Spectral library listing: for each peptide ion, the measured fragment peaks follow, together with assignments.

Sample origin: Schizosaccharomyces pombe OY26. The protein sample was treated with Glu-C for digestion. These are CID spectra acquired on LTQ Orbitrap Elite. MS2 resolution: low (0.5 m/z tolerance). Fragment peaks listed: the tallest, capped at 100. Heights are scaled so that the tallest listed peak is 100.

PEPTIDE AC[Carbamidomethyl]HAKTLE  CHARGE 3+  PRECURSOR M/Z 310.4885
102.1 5
129.9 29
148.0 35 y1
148.8 3
169.0 3
185.0 9 b3^2+
187.1 31
188.0 4
195.1 3
198.1 16
200.0 3
210.1 3
215.1 19
216.0 4
232.0 4 b2
237.9 4
239.0 26
240.1 11
241.0 9
245.3 5
246.4 10
247.9 4
248.9 4
250.0 5
251.1 4
252.2 41
253.0 5
254.9 8
255.7 4
256.8 4
259.3 4
260.6 43
262.2 5
263.9 26
265.1 11
266.0 6
266.9 8
268.0 10
268.9 10
270.0 3
272.2 6
274.1 37
274.9 29
275.8 8
276.8 21
277.9 13
278.9 4
280.2 70
281.2 7
282.1 10
283.3 22
292.8 7
294.9 5
317.2 6
320.8 4
326.1 6
329.2 5
334.2 7
335.3 11 b6^2+
340.0 4
341.0 9
342.6 10
344.2 4
349.7 7
355.4 5
356.2 8
360.0 5
366.3 4
367.9 4
369.2 33 b3
372.6 7
374.3 10
376.7 7
377.8 78
381.7 17
382.8 38 b7-18^2+
384.2 5
387.2 6
389.9 7
390.6 23
391.8 97 b7^2+
398.1 15
399.2 10
400.1 6
400.9 10
405.2 27
406.2 6
406.9 8
407.9 13
410.9 4
412.2 17
414.0 4
419.2 4
420.9 53
429.8 100 y7^2+
434.7 4
440.1 5 b4
490.5 4
561.3 4 y5
568.2 8 b5
Estimated confidence: firm, 99%

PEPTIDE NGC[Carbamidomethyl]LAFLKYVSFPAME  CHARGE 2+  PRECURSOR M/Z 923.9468
279.0 4 y2
300.2 3
316.1 1
332.0 2
373.3 2
385.2 2
429.0 2 y4-18
447.1 57 y4
448.3 3 y4 isotope
499.0 1
516.4 2
517.3 1
521.5 1
534.1 4
536.4 2
545.3 2
576.6 1
594.2 13 y5
595.5 2
607.3 2
618.4 2
625.5 5
630.5 1
632.9 2
644.9 2
646.4 9 b6-17
649.6 1
651.5 2
662.3 2
663.2 4
669.4 2
672.4 2
681.2 9 y6
692.0 2
702.4 1
710.7 1
711.4 1
714.7 1
717.5 1
720.1 2
725.2 1
726.6 1
728.3 1
731.5 2
738.5 1
741.5 1
749.8 1
757.4 1
758.3 2
759.3 11 b7-17
760.1 1 b7-17 isotope
776.3 11 b7
783.4 1
784.9 6 b14^2+
786.6 2
793.5 2
796.4 2
800.8 1
815.2 3
831.6 2
841.7 4
850.6 5
862.6 1
875.9 1
883.1 2
885.7 5
943.5 2 y8
944.5 1 y8 isotope
954.4 2
961.3 1
974.1 2
995.9 3
999.3 1
1037.4 1
1052.5 2
1058.5 2
1067.5 8 b9
1071.4 17 y9
1075.4 1
1076.6 2
1131.7 1
1149.5 2
1166.5 52 b10
1167.7 11 b10 isotope
1184.5 11 y10
1235.6 3 b11-18
1237.3 1
1253.5 16 b11
1254.6 4 b11 isotope
1331.6 9 y11
1332.7 2 y11 isotope
1365.7 2
1373.0 2
1382.6 12 b12-18
1383.8 3 b12-18 isotope
1384.7 1
1400.7 100 b12
1401.6 38 b12 isotope
1402.6 7
1568.8 5 b14
Estimated confidence: firm, 99%

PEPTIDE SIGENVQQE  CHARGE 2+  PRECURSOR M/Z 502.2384
148.1 12 y1
173.0 13 a2
187.0 4
201.0 12 b2
223.1 2
228.3 5
240.0 7
241.2 7
257.2 2
258.1 39 b3
259.0 26
276.1 38 y2
301.1 6
324.2 3
352.3 7
356.1 4
359.3 3
364.7 7
369.2 12 b4-18
370.3 12
386.2 41 y3-18
387.2 76 b4
388.1 5 b4 isotope
400.2 2
404.2 73 y3
405.6 6
419.8 3
420.6 2
428.8 9
438.3 2
440.1 8
448.2 3
453.3 3
455.3 2
456.1 2
457.4 5
460.3 3
462.1 3
463.5 2
466.2 13
467.2 5
468.2 4
469.3 4
470.5 5
472.0 2
473.1 2
528.3 2
534.5 2
537.3 6
539.6 4
546.2 2
548.0 3
550.8 4
555.4 2
557.1 3
558.1 5
565.2 20
566.6 4
572.4 5
576.6 3
579.6 4
582.3 66 b6-18
583.3 30
584.3 3
585.3 2
586.5 4
588.1 3
590.8 4
593.2 4
595.2 4
596.2 4
597.3 4
599.2 6
600.3 100 b6
601.3 12 b6 isotope
602.6 3
614.7 2
617.3 27 y5
618.4 3 y5 isotope
620.5 2
628.8 2
651.1 3
656.4 4
659.8 11
693.4 3
710.4 21 b7-18
711.3 20
728.3 58 b7
729.6 7
746.5 3
769.2 3
785.3 7 y7-18
786.4 8
803.4 16 y7
822.6 3
838.4 10 b8-18
839.3 11 b8-17
855.7 4
856.5 32 b8
857.5 5 b8 isotope
Estimated confidence: firm, 99%

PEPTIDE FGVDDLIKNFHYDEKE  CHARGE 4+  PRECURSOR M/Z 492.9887
177.2 2
205.2 3 b2
240.2 1
387.3 2
405.2 4 y3
411.2 1
420.3 2
421.1 1
429.4 1
430.0 1
442.0 1
447.3 1
457.2 3
461.1 1
517.8 6 y12^3+
520.3 1
522.5 2
534.3 1
541.4 2
542.4 1
550.0 1
556.3 16 y13^3+
565.6 2
570.7 2
583.4 3
589.3 37 y14^3+
596.5 3 y9-18^2+
597.5 1
601.9 2
602.5 6
605.5 7 y9^2+
606.7 1
608.4 100 y15^3+ or b15^3+
631.5 2
661.5 1
662.3 6
681.1 2
683.3 5 y5
684.4 1 y5 isotope
709.8 9 y11-18^2+ or y11-17^2+
710.8 1
718.5 1
719.3 1
745.9 1
760.4 3 b7
774.1 3 b13-18^2+
776.0 3 y12^2+
776.7 2
783.0 1
810.1 2
824.7 1
833.4 5 y13^2+
834.0 4
834.7 2
838.2 6
839.3 1
847.7 3 b14^2+
Estimated confidence: firm, 99%

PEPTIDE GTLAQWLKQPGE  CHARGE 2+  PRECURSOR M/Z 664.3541
205.1 3 y2
244.9 3
254.3 4 b3-18
257.3 2
302.1 70 y3
303.0 8
315.3 2 a4
343.4 4
370.4 5
412.2 5 y4-18
413.3 5
430.2 8 y4
454.5 2
471.2 5 b5
484.3 3
499.3 3
513.9 4
540.5 2
541.5 3
551.5 5
553.6 3
556.2 2
558.3 44 y5
559.3 9 y5 isotope
562.4 2
569.5 4
570.7 3
573.3 4
575.8 3
577.4 3
581.8 5
582.4 6
586.3 3
591.2 7
594.7 3
599.6 2
610.8 3
611.6 2
612.5 4
614.5 3
615.6 5
616.4 3
619.5 2
620.5 4
622.5 4
623.3 2
624.5 2
625.4 2
628.2 3
629.4 3
630.4 3
633.7 4
634.6 3
636.6 4
639.5 5
671.4 10 y6
705.6 2
708.4 3
725.5 3
726.7 2
728.2 5
732.3 6
735.6 5
736.6 4
742.5 3
752.5 15 b7-18
753.5 13
754.4 4
763.7 3
765.4 5
766.9 4
769.8 2
770.5 16 b7
771.5 6 b7 isotope
776.0 3
783.3 4
791.6 2
792.3 4
793.9 2
798.4 5
803.2 14
804.1 7
820.1 4
820.7 2
835.5 4
836.4 2
851.3 2
857.5 29 y7
858.5 10 y7 isotope
875.8 2
898.7 7
938.6 3
968.5 5 y8-17
985.5 7 y8
986.8 4
1008.6 13 b9-18
1009.6 7
1026.6 100 b9
1027.8 54 b9 isotope
1052.7 3
Estimated confidence: firm, 99%